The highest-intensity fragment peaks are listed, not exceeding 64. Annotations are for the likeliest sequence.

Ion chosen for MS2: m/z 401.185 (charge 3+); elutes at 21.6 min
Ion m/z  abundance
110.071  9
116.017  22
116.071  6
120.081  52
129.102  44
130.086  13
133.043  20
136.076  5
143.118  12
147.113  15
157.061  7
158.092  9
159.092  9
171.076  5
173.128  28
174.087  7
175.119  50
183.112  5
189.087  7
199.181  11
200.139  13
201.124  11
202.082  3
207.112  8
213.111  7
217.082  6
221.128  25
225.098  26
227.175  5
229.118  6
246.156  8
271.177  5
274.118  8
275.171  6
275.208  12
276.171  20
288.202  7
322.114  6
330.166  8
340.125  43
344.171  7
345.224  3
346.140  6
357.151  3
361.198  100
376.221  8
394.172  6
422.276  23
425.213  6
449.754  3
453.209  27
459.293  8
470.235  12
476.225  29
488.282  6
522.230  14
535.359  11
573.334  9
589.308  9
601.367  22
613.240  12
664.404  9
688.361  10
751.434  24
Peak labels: 175.119 is y1 +R; 361.198 is y2 +W; 476.225 is y3 +D; 589.308 is y4 +I; 225.098 is b2 +SH; 340.125 is b3 +D; 453.209 is b4 +I; 613.240 is b5 +C[+57.0215]; 158.092 is y1-NH3; 344.171 is y2-NH3; 322.114 is b3-H2O; 425.213 is a4; 110.071 is imm H; 133.043 is imm C(cam); 159.092 is imm W
Possible peptides:
1. SHDIC[+57.0215]IDWR 99%
Modifications: carbamidomethylation on C5; Molecular formula: C51H76N16O16S; Intensity explained: 39%; Bond coverage: 7 of 8; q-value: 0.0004; Taxon: Homo sapiens; Cleavage: one end was not made by the enzyme

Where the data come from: Species: Homo sapiens. Sample conditions: material: sputum. Cleavage enzyme: trypsin. Mass spectrometer: Q Exactive HF.